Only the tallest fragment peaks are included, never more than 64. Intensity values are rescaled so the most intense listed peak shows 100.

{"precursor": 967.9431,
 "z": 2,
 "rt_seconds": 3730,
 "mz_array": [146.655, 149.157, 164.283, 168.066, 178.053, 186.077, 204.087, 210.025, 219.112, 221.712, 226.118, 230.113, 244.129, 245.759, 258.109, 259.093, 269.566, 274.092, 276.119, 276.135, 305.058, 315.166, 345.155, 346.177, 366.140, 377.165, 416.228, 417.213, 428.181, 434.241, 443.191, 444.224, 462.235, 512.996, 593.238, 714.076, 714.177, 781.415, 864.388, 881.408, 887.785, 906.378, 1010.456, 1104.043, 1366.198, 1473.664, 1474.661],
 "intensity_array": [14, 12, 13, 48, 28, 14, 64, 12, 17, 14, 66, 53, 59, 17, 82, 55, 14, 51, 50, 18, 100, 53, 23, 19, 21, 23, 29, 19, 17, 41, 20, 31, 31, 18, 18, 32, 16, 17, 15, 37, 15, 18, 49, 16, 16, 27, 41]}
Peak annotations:
276.12,y2 +QE
377.17,y3 +T
593.24,y5 +ES
906.38,y8 +QNA
244.13,b3 +GSV
315.17,b4 +A
462.24,b5 +F
258.11,y2-H2O
259.09,y2-NH3
226.12,b3-H2O
444.22,b5-H2O
434.24,a5
443.19,internal-QNAE
Peptide call: GSVAFPAENGVQNAESTQE
Probability: 0.90
Modified residues: none; Monoisotopic mass: 1933.8654 Da; Precursor error: +3.2 ppm; Matched intensity: 37%; Bonds covered: 7 of 18; Protein: Pro-MCH (Pmch, P56942); Location: 110-128; Observed mass: 1933.872 Da; Order not fixed by the main ion series: G1-V3, P6-V11, Q12-A14, E15-S16, Q18-E19

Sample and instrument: Sample species: Mus musculus. The study tests how amyloid pathology in the 5xFAD Alzheimer's disease mouse model changes the cerebrospinal fluid proteome, using an improved CSF collection method. CSF from 7-month-old 5xFAD mice and wild-type littermates (n = 5 each) was analysed by label-free LC-MS/MS with both data-dependent and data-independent acquisition. The sample: material: cerebrospinal fluid. For digestion, trypsin was used. Fragmentation: HCD; instrument: Q Exactive HF.